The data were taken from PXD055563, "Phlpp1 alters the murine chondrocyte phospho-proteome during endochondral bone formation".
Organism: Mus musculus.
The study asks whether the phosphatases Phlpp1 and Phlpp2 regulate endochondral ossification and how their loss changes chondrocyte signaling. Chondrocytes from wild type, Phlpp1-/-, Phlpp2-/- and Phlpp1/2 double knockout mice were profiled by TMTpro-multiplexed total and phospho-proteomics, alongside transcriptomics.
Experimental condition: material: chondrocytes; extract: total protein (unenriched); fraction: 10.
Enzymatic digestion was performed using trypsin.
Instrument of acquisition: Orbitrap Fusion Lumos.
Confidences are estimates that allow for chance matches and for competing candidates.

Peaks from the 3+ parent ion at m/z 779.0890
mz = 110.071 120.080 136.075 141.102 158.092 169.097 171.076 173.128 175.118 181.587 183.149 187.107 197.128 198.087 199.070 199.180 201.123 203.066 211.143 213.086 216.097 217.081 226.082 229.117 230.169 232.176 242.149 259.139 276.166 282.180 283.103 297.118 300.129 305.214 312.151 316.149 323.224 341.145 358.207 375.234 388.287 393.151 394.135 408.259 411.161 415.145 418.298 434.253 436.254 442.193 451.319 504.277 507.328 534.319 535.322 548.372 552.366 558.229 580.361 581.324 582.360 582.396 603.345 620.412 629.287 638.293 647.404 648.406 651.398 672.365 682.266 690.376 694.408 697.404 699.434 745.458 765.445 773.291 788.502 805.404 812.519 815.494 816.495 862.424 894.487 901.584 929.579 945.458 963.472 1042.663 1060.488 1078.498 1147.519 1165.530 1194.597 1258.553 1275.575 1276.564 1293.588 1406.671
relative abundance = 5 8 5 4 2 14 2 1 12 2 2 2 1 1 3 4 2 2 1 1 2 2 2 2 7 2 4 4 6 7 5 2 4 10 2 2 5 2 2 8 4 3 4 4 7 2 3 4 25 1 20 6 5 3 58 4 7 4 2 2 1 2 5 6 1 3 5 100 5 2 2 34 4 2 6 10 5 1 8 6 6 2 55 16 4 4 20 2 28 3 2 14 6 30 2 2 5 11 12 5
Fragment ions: 175.118 y1, 276.166 y2, 375.234 y3, 504.277 y4, 603.345 y5, 690.376 y6, 805.404 y7, 862.424 y8, 963.472 y9, 1078.498 y10, 1165.530 y11, 1293.588 y12, 1406.671 y13, 436.254 b1, 535.322 b2, 648.406 b3, 745.458 b4, 816.495 b5, 929.579 b6, 1042.663 b7, 158.092 y1-NH3, 259.139 y2-NH3, 358.207 y3-NH3, 672.365 y6-H2O, 945.458 y9-H2O, 1060.488 y10-H2O, 1147.519 y11-H2O, 1275.575 y12-H2O, 1276.564 y12-NH3, 638.293 y12-H2O^2, 408.259 a1, 507.328 a2, 620.412 a3, 788.502 a5, 901.584 a6, 141.102 int. PA-CO, 169.097 int. PA, 173.128 int. VT-CO, 183.149 int. IP-CO, 187.107 int. SV, 198.087 int. QS-H2O, 199.070 int. DT-H2O, 201.123 int. VT, 203.066 int. SD, 211.143 int. IP, 216.097 int. QS, 217.081 int. DT, 229.117 int. VE, 242.149 int. IQ, 282.180 int. IPA, 316.149 int. SVE, 305.214 cleaved tag
Assignment: (+304.21)-MVIPALIQSDTGDSVEVTR - 0.99
Mods: a TMTpro tag on the N-terminus
Formula: C94[13C]7H172N24[15N]2O34S
Monoisotopic mass: 2334.2426 Da
Backbone bonds with an ion: 18 of 18
From protein: HEAT repeat-containing protein 1 (Heatr1, G3X9B1)
Residues: 1352-1370
Precursor neutral mass: 2334.245 Da